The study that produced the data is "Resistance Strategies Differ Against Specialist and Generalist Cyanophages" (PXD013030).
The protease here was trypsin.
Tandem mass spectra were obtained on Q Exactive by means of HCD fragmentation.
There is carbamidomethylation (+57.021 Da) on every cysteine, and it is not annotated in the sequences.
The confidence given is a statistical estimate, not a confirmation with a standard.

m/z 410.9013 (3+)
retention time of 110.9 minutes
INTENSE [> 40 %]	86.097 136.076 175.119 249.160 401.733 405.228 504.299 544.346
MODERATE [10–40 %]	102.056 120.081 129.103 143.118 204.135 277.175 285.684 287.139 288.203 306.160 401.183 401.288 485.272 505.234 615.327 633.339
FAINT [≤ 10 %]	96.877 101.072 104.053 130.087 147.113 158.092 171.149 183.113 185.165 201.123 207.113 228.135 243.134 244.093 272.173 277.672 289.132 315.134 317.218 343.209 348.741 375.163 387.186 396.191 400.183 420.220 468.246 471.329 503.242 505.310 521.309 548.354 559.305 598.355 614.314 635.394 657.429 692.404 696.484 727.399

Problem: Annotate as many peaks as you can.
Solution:
y(1) +R	175.119
y(2) +M	306.160
y(3) +V	405.228
y(4) +V	504.299
y(5) +E	633.339
y(9)++	559.305
b(4)	485.272
b(5) +L	598.355
b(6) +E	727.399
y(1)-NH3	158.092
y(2)-NH3	289.132
y(5)-H2O	615.327
b(4)-NH3	468.246
immonium L/I	86.097
immonium Q	101.072
immonium E	102.056
immonium M	104.053

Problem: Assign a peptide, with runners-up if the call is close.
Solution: LKDQLEVVMR (99%)

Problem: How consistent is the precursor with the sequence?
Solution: theoretical_mz=410.9007; error=+1.5 ppm.